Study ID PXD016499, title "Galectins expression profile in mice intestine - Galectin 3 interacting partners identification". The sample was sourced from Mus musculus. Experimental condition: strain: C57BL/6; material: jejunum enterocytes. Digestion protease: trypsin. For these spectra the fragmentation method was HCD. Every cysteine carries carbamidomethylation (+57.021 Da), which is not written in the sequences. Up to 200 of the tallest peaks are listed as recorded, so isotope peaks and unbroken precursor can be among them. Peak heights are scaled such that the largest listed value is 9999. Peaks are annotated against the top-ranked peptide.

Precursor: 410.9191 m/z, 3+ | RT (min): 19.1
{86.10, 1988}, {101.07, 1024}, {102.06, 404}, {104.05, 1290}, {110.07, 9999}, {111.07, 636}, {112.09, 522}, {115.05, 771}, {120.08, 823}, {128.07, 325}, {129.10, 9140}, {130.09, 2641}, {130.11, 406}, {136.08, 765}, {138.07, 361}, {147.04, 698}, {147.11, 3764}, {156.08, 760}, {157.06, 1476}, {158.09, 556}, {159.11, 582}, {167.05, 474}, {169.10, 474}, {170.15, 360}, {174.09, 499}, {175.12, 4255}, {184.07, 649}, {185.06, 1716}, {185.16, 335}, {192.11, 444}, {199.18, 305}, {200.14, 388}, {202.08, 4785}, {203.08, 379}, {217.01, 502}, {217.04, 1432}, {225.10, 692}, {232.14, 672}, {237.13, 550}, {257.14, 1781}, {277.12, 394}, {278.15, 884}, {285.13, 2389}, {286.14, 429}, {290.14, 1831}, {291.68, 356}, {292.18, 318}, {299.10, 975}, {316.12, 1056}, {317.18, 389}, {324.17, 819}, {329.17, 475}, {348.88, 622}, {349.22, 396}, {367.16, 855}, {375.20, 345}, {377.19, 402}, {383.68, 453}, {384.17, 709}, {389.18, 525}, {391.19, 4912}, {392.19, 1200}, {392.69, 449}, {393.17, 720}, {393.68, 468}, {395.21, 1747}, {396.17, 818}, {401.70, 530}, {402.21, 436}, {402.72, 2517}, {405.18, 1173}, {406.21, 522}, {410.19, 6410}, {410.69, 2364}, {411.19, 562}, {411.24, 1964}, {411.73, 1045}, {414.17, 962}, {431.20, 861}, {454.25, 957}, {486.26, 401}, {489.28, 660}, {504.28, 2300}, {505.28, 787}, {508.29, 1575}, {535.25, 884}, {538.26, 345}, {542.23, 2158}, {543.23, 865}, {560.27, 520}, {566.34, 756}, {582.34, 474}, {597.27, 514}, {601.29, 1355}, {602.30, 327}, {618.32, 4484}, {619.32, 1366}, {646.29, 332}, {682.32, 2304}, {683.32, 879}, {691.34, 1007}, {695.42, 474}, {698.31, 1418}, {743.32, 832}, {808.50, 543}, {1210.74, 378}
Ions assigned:
  175.12 y1 +R
  192.11 y3(2+) +HA
  454.25 y4 +A
  582.34 y5 +K
  291.68 y5(2+)
  695.42 y6 +I
  808.50 y7 +I
  348.88 y9(3+) +HV
  566.34 y10(2+) +S
  324.17 b3 +VSH
  158.09 y1-NH3
  169.10 b2-H2O
  159.11 a2
  86.10 imm L/I
  110.07 imm H
  112.09 imm R-NH3
  111.07 imm H isotope
  349.22 y9(3+) isotope
Ranked matches:
  VSHVIIKAHAR [99%]
Modified residues: none | Calculated mass: 1229.7357 Da | Matched intensity: 19% | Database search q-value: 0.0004 | From protein: Lactase/phlorizin hydrolase (Lct, F8VPT3) | Organism: Mus musculus | Neutral mass: 1229.735 Da | Order not fixed by the main ion series: H9-A10